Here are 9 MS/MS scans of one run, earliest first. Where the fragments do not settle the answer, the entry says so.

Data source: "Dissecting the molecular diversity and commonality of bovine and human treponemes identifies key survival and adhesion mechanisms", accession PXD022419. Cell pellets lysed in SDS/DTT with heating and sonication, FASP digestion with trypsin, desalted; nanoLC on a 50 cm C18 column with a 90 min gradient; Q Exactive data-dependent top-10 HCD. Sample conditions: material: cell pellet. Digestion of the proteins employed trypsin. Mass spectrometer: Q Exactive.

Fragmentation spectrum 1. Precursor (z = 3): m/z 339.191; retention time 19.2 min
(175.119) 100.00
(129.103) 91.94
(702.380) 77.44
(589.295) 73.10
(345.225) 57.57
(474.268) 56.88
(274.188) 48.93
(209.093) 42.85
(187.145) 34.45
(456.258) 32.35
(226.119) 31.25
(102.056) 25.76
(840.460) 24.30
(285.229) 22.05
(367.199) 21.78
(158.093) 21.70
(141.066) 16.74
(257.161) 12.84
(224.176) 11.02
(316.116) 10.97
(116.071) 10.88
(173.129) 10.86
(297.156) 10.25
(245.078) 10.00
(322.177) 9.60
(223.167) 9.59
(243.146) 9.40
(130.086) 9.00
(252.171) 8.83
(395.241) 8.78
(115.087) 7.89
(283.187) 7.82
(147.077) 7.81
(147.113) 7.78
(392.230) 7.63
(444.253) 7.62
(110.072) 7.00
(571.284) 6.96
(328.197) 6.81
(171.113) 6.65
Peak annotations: [(175.119, "y1"), (274.188, "y2"), (345.225, "y3"), (474.268, "y4"), (589.295, "y5"), (702.380, "y6"), (257.161, "y2-NH3"), (328.197, "y3-NH3"), (456.258, "y4-H2O"), (571.284, "y5-H2O"), (297.156, "b3-NH3"), (158.093, "a2"), (171.113, "internal-AV"), (243.146, "internal-NK"), (245.078, "internal-DE"), (316.116, "internal-DEA"), (102.056, "imm(E)")]
Possible peptides:
1. ANKLDEAVR, 99%
Theoretical neutral mass: 1014.5458 Da; Precursor neutral mass: 1014.551 Da; Order not fixed by the main ion series: A1-K3

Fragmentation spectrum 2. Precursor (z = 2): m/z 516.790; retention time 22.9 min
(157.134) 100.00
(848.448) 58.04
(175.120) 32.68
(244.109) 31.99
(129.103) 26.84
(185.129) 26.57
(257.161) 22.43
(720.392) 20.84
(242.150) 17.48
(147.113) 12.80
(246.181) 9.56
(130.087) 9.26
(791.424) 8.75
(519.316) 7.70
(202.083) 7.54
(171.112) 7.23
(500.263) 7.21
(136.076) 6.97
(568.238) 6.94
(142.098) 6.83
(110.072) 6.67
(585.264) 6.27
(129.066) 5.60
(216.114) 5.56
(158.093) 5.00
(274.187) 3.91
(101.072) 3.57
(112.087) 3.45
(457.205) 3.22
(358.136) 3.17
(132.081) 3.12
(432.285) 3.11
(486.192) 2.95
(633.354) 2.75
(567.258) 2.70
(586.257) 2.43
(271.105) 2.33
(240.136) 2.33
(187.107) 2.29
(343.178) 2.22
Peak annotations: [(147.113, "y1"), (246.181, "y2"), (432.285, "y4"), (519.316, "y5"), (633.354, "y6"), (720.392, "y7"), (791.424, "y8"), (848.448, "y9"), (185.129, "b2"), (242.150, "b3"), (129.103, "y1-H2O"), (130.087, "y1-NH3"), (157.134, "a2"), (101.072, "internal-GA-CO"), (129.066, "internal-GA"), (171.112, "internal-LG"), (187.107, "internal-SV"), (202.083, "internal-SN")]
Possible peptides:
1. ALGASNSSVVK, 99%
Theoretical neutral mass: 1031.5611 Da; Precursor neutral mass: 1031.565 Da; Order not fixed by the main ion series: A1-L2, S8-V9

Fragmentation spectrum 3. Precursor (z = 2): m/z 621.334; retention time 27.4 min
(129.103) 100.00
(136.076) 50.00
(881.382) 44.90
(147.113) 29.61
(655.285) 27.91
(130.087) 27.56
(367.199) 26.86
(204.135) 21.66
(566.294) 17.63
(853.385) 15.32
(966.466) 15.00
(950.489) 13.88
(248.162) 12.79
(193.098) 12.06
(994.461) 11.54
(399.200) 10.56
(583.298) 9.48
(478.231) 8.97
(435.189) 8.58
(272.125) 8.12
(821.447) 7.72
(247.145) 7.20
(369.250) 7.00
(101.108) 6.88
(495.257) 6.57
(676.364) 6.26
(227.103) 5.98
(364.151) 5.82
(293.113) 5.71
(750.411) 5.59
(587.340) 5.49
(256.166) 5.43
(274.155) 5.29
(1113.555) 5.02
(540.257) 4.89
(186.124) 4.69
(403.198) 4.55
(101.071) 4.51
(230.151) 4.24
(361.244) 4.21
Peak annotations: [(147.113, "y1"), (204.135, "y2"), (367.199, "y3"), (495.257, "y4"), (566.294, "y5"), (750.411, "y7"), (821.447, "y8"), (950.489, "y9"), (1113.555, "y10"), (676.364, "b6"), (129.103, "y1-H2O"), (130.087, "y1-NH3"), (186.124, "y2-H2O"), (478.231, "y4-NH3"), (274.155, "b2-H2O"), (403.198, "b3-H2O"), (101.108, "a1"), (256.166, "internal-AAI"), (272.125, "internal-EAA"), (293.113, "internal-YE"), (364.151, "internal-YEA"), (435.189, "internal-YEAA"), (101.071, "imm(Q)"), (136.076, "imm(Y)")]
Possible peptides:
1. KYEAAIAQYGK, 99%
Theoretical neutral mass: 1240.6452 Da; Precursor neutral mass: 1240.653 Da; Order not fixed by the main ion series: A5-I6

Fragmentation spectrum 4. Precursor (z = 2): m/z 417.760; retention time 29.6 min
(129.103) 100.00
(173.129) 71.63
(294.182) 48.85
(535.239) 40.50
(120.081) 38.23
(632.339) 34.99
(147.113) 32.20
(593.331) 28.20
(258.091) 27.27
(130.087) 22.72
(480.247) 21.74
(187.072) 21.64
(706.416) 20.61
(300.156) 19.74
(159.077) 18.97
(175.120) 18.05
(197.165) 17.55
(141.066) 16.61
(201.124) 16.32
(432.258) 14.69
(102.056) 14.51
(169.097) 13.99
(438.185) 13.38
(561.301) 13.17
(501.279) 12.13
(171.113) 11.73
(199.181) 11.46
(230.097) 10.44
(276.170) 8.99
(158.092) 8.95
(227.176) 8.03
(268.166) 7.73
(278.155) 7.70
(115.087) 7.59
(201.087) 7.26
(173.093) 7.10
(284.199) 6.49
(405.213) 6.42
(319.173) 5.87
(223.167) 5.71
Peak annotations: [(147.113, "y1"), (294.182, "y2"), (480.247, "y4"), (593.331, "y5"), (706.416, "y6"), (129.103, "y1-H2O"), (130.087, "y1-NH3"), (276.170, "y2-H2O"), (405.213, "y3-H2O"), (284.199, "internal-LLG"), (300.156, "internal-LGE"), (102.056, "imm(E)"), (120.081, "imm(F)")]
Possible peptides:
1. KLLGEFK, 99%
Theoretical neutral mass: 833.5011 Da; Precursor neutral mass: 833.505 Da; Order not fixed by the main ion series: G4-E5

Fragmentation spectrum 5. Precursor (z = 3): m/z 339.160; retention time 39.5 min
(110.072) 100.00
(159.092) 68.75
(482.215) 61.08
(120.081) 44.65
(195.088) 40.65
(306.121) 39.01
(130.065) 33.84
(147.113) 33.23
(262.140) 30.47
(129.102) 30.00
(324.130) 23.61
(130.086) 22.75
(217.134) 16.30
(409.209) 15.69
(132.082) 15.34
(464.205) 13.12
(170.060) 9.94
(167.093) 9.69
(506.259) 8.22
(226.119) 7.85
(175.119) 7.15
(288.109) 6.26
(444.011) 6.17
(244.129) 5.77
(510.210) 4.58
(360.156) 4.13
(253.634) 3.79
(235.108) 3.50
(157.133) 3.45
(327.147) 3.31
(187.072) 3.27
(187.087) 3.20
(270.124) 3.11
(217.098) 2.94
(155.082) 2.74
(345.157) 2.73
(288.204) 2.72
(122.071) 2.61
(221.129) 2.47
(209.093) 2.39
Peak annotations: [(147.113, "y1"), (262.140, "y2"), (409.209, "y3"), (506.259, "y4"), (253.634, "y4 2+"), (195.088, "b2"), (324.130, "b3"), (510.210, "b4"), (129.102, "y1-H2O"), (130.086, "y1-NH3"), (244.129, "y2-H2O"), (306.121, "b3-H2O"), (167.093, "a2"), (482.215, "a4"), (187.072, "internal-GE"), (360.156, "internal-PFD"), (110.072, "imm(H)"), (120.081, "imm(F)"), (159.092, "imm(W)")]
Possible peptides:
1. HGEWPFDK, 99%
Theoretical neutral mass: 1014.4559 Da; Precursor neutral mass: 1014.458 Da; Order not fixed by the main ion series: H1-G2

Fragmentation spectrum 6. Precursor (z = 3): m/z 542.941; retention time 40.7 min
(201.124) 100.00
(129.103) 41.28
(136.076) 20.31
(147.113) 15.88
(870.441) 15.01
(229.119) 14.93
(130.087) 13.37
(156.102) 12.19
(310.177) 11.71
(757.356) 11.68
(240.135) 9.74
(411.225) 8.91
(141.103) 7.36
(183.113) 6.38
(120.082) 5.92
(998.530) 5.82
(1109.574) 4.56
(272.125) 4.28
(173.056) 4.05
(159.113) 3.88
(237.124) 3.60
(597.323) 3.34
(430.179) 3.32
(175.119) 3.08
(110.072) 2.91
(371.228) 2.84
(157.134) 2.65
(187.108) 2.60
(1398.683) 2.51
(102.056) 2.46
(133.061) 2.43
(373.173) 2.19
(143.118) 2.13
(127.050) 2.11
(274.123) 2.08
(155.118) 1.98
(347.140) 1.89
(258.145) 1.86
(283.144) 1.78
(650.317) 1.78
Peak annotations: [(147.113, "y1"), (310.177, "y2"), (411.225, "y3"), (597.323, "y5"), (757.356, "y6"), (998.530, "y8"), (650.317, "y11 2+"), (1398.683, "y12"), (229.119, "b2"), (129.103, "y1-H2O"), (130.087, "y1-NH3"), (1109.574, "y9-H2O"), (201.124, "a2"), (159.113, "internal-SV-CO"), (173.056, "internal-GD"), (187.108, "internal-SV"), (240.135, "internal-EK-H2O"), (258.145, "internal-EK"), (272.125, "internal-VGD"), (274.123, "internal-IC(+57.02)"), (347.140, "internal-C(+57.02)SV"), (371.228, "internal-EKI"), (373.173, "internal-DEK"), (102.056, "imm(E)"), (136.076, "imm(Y)")]
Possible peptides:
1. DIVGDEKIC(+57.02)SVTYK, 99%
Theoretical neutral mass: 1625.7971 Da; Precursor neutral mass: 1625.801 Da; Order not fixed by the main ion series: D1-I2, G4-E6, K7-I8, S10-V11

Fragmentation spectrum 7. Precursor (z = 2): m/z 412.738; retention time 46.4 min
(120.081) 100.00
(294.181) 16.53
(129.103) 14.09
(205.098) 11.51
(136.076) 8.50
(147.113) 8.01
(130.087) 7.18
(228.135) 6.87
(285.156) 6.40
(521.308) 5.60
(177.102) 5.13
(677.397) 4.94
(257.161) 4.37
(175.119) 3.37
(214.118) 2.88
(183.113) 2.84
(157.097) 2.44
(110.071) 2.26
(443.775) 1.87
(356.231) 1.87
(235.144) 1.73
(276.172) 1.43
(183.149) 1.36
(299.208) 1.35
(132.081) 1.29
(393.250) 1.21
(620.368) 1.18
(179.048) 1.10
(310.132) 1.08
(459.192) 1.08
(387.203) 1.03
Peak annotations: [(147.113, "y1"), (294.181, "y2"), (393.250, "y3"), (521.308, "y5"), (677.397, "y7"), (205.098, "b2"), (129.103, "y1-H2O"), (130.087, "y1-NH3"), (177.102, "a2"), (276.172, "a3"), (157.097, "internal-GV"), (214.118, "internal-GVG"), (228.135, "internal-VGA"), (285.156, "internal-GVGA"), (120.081, "imm(F)")]
Possible peptides:
1. FGVGAVFK, 99%
Theoretical neutral mass: 823.4592 Da; Precursor neutral mass: 823.461 Da; Order not fixed by the main ion series: G4-A5

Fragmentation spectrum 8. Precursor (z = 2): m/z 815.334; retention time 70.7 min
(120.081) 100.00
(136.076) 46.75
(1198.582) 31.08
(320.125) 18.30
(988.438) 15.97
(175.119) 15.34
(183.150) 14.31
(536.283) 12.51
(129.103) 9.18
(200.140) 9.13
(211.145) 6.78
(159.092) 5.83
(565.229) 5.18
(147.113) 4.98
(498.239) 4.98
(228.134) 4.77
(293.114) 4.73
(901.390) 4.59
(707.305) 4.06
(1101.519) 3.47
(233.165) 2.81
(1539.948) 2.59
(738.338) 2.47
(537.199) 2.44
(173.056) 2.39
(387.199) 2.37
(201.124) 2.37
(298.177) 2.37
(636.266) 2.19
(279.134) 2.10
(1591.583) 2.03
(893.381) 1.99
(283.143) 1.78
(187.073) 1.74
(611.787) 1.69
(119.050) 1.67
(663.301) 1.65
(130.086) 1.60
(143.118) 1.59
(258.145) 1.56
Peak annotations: [(147.113, "y1"), (565.229, "y4"), (636.266, "y5"), (707.305, "y6"), (893.381, "y7"), (537.199, "b4"), (129.103, "y1-H2O"), (130.086, "y1-NH3"), (258.145, "y2-H2O"), (293.114, "internal-YE"), (120.081, "imm(F)"), (136.076, "imm(Y)"), (159.092, "imm(W)")]
Possible peptides:
1. (-17.03)-QDFYEAWAAC(+57.02)EEK, 99%
Theoretical neutral mass: 1628.6453 Da; Precursor neutral mass: 1628.653 Da; Order not fixed by the main ion series: Q1-Y4, E5-A6, C10-E12
Looks chimeric with: GDFIPLSYSDVFDR, 2+, precursor 815.89. Ions: b2 173.056, y1 175.119, b3 320.125, y4 536.283, y6 738.338, y8 988.438, y9 1101.519, y10 1198.582

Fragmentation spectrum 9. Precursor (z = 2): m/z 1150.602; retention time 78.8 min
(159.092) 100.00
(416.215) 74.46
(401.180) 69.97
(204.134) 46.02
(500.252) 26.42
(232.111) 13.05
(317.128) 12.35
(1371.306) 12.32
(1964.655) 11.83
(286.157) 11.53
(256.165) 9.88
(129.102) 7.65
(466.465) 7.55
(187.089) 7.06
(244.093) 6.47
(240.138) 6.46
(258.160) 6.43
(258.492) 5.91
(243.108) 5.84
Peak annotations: [(204.134, "y2"), (416.215, "y4"), (401.180, "b3"), (500.252, "b4"), (129.102, "y1-H2O"), (243.108, "internal-NQ"), (244.093, "internal-NE"), (256.165, "internal-VVG"), (258.160, "internal-VW-CO"), (286.157, "internal-VW"), (159.092, "imm(W)")]
Possible peptides:
1. DVWVVGVVVNQYNEGLLPDGK, 60%
2. anything else, 40%
Precursor neutral mass: 2299.189 Da